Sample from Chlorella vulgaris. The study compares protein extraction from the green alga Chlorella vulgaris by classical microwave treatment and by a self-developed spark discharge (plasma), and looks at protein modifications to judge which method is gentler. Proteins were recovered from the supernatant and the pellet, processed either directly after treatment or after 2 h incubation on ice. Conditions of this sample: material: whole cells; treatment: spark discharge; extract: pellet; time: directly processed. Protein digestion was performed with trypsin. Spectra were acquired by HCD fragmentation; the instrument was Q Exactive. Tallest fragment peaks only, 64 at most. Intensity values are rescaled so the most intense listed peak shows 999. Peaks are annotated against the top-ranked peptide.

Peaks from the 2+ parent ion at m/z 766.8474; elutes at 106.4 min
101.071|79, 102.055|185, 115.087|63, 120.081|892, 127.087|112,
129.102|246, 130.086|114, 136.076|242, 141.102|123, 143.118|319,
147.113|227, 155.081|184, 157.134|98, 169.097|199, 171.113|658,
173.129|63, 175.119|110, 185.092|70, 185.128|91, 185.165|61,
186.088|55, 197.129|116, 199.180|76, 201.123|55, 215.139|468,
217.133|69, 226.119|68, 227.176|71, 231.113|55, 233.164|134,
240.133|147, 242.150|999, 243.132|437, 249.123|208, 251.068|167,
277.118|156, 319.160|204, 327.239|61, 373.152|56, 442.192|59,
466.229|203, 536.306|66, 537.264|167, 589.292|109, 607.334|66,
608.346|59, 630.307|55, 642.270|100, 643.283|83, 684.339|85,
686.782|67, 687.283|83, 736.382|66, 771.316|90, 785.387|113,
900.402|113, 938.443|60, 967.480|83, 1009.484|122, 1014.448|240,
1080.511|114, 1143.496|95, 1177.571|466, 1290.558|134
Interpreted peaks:
- 147.113: y1
- 319.160: y3
- 466.229: y4
- 537.264: y5
- 684.339: y6
- 785.387: y7
- 900.402: y8
- 1014.448: y9
- 1143.496: y10
- 1290.558: y11
- 243.132: b2
- 129.102: y1-H2O
- 130.086: y1-NH3
- 442.192: y8-NH3(2+)
- 215.139: a2
- 102.055: imm. E
- 120.081: imm. F
Top hit: LEFENDTFAFGDK (very strong)
Modified residues: none; Formula: C70H97N15O24; Calculated monoisotopic mass: 1531.6831 Da; Mass error: -1.9 ppm; Matched intensity: 37%; Cleavages seen: 10 of 12; Protein match: TPM domain-containing protein (D9Q98_001747, A0A9D4YZN1); Organism: Chlorella vulgaris; Measured neutral mass: 1531.680 Da; Residues whose order the peaks leave open: L1-E2, G11-D12